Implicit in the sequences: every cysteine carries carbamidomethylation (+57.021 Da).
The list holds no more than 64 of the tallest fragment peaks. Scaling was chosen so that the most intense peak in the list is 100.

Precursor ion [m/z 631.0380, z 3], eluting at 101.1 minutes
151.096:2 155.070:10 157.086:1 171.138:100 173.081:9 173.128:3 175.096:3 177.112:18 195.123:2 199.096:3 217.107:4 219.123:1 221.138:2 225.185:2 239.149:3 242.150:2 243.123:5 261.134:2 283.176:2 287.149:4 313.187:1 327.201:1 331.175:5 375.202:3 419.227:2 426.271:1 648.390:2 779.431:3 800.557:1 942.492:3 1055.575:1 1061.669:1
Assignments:
648.390: y6
779.431: y7 +M
942.492: y8 +Y
1055.575: y9 +L
242.150: b3 +GAL
313.187: b4 +A
426.271: b5 +I
Best match: GALAILPTVLYMTTSIVK (0.90)
Mods: none | Chemical formula: C88H151N19O24S | Monoisotopic mass: 1890.0900 Da | Precursor mass error: +1.1 ppm | Bonds covered: 7 of 17 | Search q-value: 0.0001 | Source protein: HEAT repeat-containing protein 5A (Heatr5, A0A0B4KGF6) | Residues: 1855-1872 | Organism: Drosophila melanogaster | Neutral mass: 1890.092 Da | Residues whose order the peaks leave open: G1-L3, L6-V9, T13-K18

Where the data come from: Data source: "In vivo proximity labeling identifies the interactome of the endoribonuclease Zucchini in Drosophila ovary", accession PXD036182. The analysed material came from Drosophila melanogaster. Experimental condition: material: ovary; genotype: transgenic Zucchini-TurboID; treatment: bait: Zucchini-TurboID; extract: streptavidin-enriched biotinylated peptides. The proteins were cleaved with trypsin. Measured on Orbitrap Eclipse (HCD).